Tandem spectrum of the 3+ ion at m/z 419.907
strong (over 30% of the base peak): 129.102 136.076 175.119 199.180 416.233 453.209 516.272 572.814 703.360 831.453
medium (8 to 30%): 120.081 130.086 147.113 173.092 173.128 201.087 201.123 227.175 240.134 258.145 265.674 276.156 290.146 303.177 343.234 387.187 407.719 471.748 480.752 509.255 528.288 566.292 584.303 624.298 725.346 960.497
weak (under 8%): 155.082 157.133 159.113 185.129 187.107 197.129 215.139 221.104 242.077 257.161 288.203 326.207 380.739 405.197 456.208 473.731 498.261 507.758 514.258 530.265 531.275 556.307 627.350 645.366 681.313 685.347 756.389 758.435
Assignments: y1 +K 147.113 | y2 +E 276.156 | y3 +E 405.197 | y6 +GQI 703.360 | y7 +K 831.453 | y7²⁺ 416.233 | y8 +E 960.497 | y8²⁺ 480.752 | y9²⁺ +A 516.272 | y10²⁺ +L 572.814 | b2 +LL 227.175 | b10²⁺ 556.307 | y1-H2O 129.102 | y1-NH3 130.086 | y2-H2O 258.145 | y3-H2O 387.187 | y6-H2O 685.347 | y7-NH3²⁺ 407.719 | y8-H2O²⁺ 471.748 | y9-NH3²⁺ 507.758 | a2 199.180 | int(LA-CO) 157.133 | int(AE-CO) 173.092 | int(LA) 185.129 | int(AE) 201.087
Potential peptides:
1. LLAEKGQIEEK (very high, 99%)
Modifications: none
Formula: C55H96N14O19
Calculated mass: 1256.6976 Da
Intensity explained: 57%
Bond coverage: 8 of 10
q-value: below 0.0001
Order taken from the database: G6-I8

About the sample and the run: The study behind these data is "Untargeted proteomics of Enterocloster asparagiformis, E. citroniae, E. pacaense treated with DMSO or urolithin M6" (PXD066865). Study of urolithin metabolism by gut Enterocloster species. Cultures of E. asparagiformis, E. citroniae and E. pacaense were treated with urolithin M6 or DMSO vehicle, and untargeted proteomics was used to find proteins induced by the urolithin, leading to a 10-hydroxy urolithin dehydroxylase operon (uxd). The sample: material: cell lysate; treatment: vehicle (DMSO); time: 4 h. The proteins underwent trypsin digestion. The measurements were made on Orbitrap Fusion.